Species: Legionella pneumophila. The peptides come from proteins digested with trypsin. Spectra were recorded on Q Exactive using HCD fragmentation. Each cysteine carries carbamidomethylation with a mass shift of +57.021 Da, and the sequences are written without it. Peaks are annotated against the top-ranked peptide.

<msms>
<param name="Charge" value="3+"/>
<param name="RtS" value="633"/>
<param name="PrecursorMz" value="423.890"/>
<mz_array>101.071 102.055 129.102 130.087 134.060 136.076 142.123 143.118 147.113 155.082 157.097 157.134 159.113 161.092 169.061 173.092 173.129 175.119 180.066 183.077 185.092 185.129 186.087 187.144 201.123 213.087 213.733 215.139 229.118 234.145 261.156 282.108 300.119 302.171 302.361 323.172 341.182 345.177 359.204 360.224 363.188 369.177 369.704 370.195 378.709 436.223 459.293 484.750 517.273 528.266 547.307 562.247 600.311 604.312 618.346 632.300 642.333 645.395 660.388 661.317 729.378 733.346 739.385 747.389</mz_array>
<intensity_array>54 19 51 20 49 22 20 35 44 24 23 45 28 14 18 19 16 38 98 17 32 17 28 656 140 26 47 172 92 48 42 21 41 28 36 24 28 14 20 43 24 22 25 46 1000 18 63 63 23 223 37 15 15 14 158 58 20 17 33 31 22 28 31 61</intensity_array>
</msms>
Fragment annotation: 175.12 y1 +R, 359.20 y3 +PS, 378.71 y7(2+), 436.22 y8(2+) +D, 484.75 y9(2+) +P, 528.27 y10(2+) +S, 215.14 b2 +TL, 302.17 b3 +S, 642.33 y6-NH3, 739.39 y7-NH3, 369.70 y7-H2O(2+), 370.20 y7-NH3(2+), 187.14 a2, 155.08 int. PG, 157.10 int. SP-CO, 173.13 int. LS-CO, 185.09 int. SP, 201.12 int. LS, 213.09 int. PD, 282.11 int. SPD-H2O, 300.12 int. SPD
ID: TLSPDPGSRPSR
Confidence: high, 99%
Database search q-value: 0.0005
Protein: Large ribosomal subunit protein uL15 (rplO, Q5ZYM4)
Organism: Legionella pneumophila
Neutral mass: 1268.648 Da
Order not shown by the fragments: T1-L2, P6-R9, P10-S11